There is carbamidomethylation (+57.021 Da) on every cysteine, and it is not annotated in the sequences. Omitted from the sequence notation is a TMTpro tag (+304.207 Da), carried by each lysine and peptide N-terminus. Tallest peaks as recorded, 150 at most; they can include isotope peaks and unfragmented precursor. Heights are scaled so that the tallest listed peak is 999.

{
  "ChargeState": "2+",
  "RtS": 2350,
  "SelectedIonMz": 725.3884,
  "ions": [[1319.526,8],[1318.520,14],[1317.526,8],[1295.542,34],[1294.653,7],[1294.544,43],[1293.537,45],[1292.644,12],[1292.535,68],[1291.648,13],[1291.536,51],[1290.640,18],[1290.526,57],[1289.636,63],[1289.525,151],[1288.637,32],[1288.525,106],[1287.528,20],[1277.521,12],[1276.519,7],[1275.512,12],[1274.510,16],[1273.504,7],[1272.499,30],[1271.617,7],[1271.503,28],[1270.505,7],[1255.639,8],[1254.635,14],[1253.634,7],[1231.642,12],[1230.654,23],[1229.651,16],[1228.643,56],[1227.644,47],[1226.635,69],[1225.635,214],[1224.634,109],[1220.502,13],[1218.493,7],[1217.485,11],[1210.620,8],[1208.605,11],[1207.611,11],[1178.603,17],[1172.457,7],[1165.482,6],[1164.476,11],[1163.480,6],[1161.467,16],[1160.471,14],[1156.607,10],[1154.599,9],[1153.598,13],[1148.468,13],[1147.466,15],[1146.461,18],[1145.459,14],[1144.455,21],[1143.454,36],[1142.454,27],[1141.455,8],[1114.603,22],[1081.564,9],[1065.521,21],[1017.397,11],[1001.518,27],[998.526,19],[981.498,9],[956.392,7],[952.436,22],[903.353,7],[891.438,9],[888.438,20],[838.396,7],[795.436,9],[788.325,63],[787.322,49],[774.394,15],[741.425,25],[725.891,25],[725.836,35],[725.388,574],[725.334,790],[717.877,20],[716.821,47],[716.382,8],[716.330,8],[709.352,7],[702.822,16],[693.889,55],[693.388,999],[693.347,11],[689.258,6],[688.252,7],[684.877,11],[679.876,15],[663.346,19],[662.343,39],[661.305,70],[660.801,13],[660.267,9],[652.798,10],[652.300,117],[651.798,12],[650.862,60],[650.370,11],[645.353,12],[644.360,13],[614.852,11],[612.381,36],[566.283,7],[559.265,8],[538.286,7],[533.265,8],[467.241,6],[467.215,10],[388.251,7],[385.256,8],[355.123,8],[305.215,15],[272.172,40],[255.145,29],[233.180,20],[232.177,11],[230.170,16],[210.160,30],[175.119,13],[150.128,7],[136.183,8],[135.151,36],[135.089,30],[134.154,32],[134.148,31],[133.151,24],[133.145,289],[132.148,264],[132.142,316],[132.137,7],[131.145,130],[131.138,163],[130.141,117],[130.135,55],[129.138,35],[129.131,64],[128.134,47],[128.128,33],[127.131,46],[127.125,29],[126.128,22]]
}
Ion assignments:
mz,ion
126.128,tag reporter
127.125,tag reporter
127.131,tag reporter
128.128,tag reporter
128.134,tag reporter
129.131,tag reporter
129.138,tag reporter
130.135,tag reporter
130.141,tag reporter
131.138,tag reporter
131.145,tag reporter
132.137,tag reporter
132.142,tag reporter
132.148,tag reporter
133.145,tag reporter
133.151,tag reporter
134.148,tag reporter
134.154,tag reporter
135.151,tag reporter
175.119,y1
255.145,y2-NH3
272.172,y2
305.215,whole tag
385.256,y3
612.381,y5
645.353,b3-CH4SO
693.388,precursor-CH4SO²⁺
693.889,precursor-CH4SO²⁺ iso1
709.352,b3
716.382,precursor-H2O²⁺
725.388,precursor²⁺
725.891,precursor²⁺ iso1
741.425,y6
774.394,b4-CH4SO
838.396,b4
888.438,b5-CH4SO
952.436,b5
981.498,y8-NH3
998.526,y8
1001.518,b6-CH4SO
1065.521,b6
1114.603,b7-CH4SO
1178.603,b7
Sequence: M[Oxidation]QEENIIPR (90%)
Modifications: oxidation on M1
Theoretical neutral mass: 1448.7618 Da
Mass error: +0.3 ppm
Share of listed intensity explained: 52%
Cleavages seen: 7 of 8
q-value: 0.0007
From protein: Leucine-rich PPR motif-containing protein, mitochondrial (Lrpprc, Q6PB66)
Location: 980-988
Organism: Mus musculus

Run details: Derived from Mus musculus. Sample conditions: extract: streptavidin-enriched biotinylated proteins; fraction: fraction 1. Proteins were subjected to digestion with trypsin. Precursor fragmentation: HCD.